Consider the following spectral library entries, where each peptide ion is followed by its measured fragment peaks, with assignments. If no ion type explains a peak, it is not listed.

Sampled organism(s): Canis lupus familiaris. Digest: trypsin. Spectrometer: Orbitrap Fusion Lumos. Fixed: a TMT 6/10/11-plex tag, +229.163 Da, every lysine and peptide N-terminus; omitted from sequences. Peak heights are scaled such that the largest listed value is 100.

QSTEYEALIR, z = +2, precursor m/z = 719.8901
136.075|22 "imm Y";
158.092|13 "y1-NH3";
175.118|66 "y1";
230.170|100 "intact tag";
330.233|17 "a1";
358.228|22 "b1";
445.261|22 "b2";
472.324|29 "y4";
675.351|42 "b4";
764.430|24 "y6";
838.416|30 "b5";
893.479|13 "y7";
939.459|11 "a6";
967.458|47 "b6";
994.521|11 "y8";
1038.497|50 "b7";
1081.555|34 "y9";
1151.578|25 "b8"
P(correct): 0.99

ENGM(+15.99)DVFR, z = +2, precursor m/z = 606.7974
120.081|16 "imm F";
158.092|11 "y1-NH3";
175.119|43 "y1";
230.170|40 "intact tag";
305.161|21 "y2-NH3";
331.218|11 "a1";
359.213|12 "b1";
421.256|70 "y3";
445.261|15 "a2";
473.256|6 "b2";
530.278|12 "b3";
536.285|8 "y4";
613.315|7 "b4-CH4SO";
676.341|6 "y6-CH4SO";
728.342|100 "b5-CH4SO";
790.385|17 "y7-CH4SO";
792.341|18 "b5";
827.411|28 "b6-CH4SO";
891.416|7 "b6";
974.478|13 "b7-CH4SO"
P(correct): 0.99

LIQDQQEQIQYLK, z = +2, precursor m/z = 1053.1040
230.170|100 "intact tag";
315.259|24 "a1";
343.254|59 "b1";
376.276|52 "y1";
428.343|10 "a2";
456.339|30 "b2";
489.360|25 "y2";
584.398|28 "b3";
652.425|34 "y3";
699.424|52 "b4";
780.482|27 "y4";
799.491|12 "a5";
827.481|29 "b5";
893.566|17 "y5";
955.538|17 "b6";
1084.581|21 "b7";
1212.643|36 "b8";
1278.733|13 "y8";
1325.738|15 "b9";
1453.788|17 "b10";
1616.849|11 "b11"
P(correct): 0.99

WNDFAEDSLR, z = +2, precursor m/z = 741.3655
120.080|15 "imm F";
175.118|40 "y1";
230.170|100 "intact tag";
271.177|11 "y2-NH3";
375.235|74 "y3";
416.249|15 "b1";
490.262|17 "y4";
530.292|12 "b2";
645.320|49 "b3";
792.390|30 "b4";
837.412|52 "y7";
863.426|25 "b5";
964.478|10 "a6";
992.471|10 "b6";
1066.482|17 "y9";
1107.496|25 "b7";
1194.522|18 "b8"
P(correct): 0.99

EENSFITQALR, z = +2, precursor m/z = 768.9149
120.080|20 "imm F";
175.118|48 "y1";
230.170|100 "intact tag";
331.218|23 "a1";
359.212|29 "b1";
488.256|24 "b2";
588.345|19 "y5";
689.331|43 "b4";
759.908|15 "parent-H2O++";
808.406|20 "a5";
836.400|66 "b5";
848.501|20 "y7";
949.483|37 "b6";
1032.526|13 "b7-H2O";
1049.576|26 "y9";
1050.526|16 "b7"
P(correct): 0.99

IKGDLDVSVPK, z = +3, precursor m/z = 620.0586
230.171|22 "intact tag";
315.260|4 "a1";
343.255|4 "b1";
350.761|2 "b2++";
376.276|12 "y1";
473.330|100 "y2";
572.398|6 "y3";
659.430|12 "y4";
758.498|10 "y5";
872.562|53 "b4";
873.528|3 "y6";
985.647|4 "b5";
986.611|5 "y7";
1100.673|93 "b6";
1171.747|3 "a7";
1199.742|23 "b7";
1258.778|7 "a8";
1268.764|31 "b8-H2O";
1286.775|43 "b8";
1357.846|6 "a9";
1367.830|8 "b9-H2O";
1385.842|8 "b9"
P(correct): 0.99